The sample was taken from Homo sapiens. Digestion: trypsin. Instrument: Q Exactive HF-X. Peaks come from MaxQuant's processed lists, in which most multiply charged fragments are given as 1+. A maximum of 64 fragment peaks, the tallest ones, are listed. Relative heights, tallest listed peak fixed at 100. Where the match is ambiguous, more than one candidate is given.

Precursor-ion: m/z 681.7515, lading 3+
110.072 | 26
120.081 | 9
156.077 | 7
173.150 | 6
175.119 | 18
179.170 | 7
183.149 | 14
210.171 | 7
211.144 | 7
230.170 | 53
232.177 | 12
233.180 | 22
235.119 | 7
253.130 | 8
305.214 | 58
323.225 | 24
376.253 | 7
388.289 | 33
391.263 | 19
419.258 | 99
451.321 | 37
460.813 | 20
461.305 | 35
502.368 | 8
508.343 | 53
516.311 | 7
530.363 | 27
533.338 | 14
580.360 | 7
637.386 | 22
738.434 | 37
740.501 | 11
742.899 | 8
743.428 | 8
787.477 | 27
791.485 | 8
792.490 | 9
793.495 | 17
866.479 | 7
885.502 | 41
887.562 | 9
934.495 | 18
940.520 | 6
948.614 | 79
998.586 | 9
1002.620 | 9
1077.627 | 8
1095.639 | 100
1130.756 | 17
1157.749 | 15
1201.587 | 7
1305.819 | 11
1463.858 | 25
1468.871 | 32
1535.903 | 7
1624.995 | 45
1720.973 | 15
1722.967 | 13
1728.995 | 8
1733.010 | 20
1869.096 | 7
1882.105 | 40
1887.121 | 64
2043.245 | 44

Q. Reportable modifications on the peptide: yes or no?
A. Yes, as follows: a TMTpro tag on the N-terminus, a TMTpro tag on K3 and a TMTpro tag on K10.

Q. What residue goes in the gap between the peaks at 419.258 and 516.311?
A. The gap equals 97.053 and corresponds to proline (P), which has a residue mass of 97.053.

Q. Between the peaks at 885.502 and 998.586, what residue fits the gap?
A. The step is 113.084; leucine or isoleucine (L/I) has residue mass 113.084 and matches it.

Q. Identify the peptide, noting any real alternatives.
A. {"[TMTpro]-NPK[TMTpro]PIFTEGK[TMTpro]": "99%"}

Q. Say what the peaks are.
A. 451.321 -> y1, 508.343 -> y2, 637.386 -> y3, 738.434 -> y4, 885.502 -> y5, 998.586 -> y6, 1095.639 -> y7, 1624.995 -> y9, 419.258 -> b1, 516.311 -> b2, 948.614 -> b3, 1305.819 -> b6, 1535.903 -> b8, 1077.627 -> y7-18, 391.263 -> a1, 2043.245 -> parent, 740.501 -> internal PK[TMTpro]PI, 120.081 -> imm. F, 305.214 -> cleaved tag

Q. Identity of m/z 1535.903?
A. The peak at m/z 1535.903 is b8: the first 8 residues (NPKPIFTE), charge 1+.

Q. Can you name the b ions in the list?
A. b1, b2, b3, b6 and b8.

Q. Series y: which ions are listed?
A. y1, y2, y3, y4, y5, y6, y7 and y9.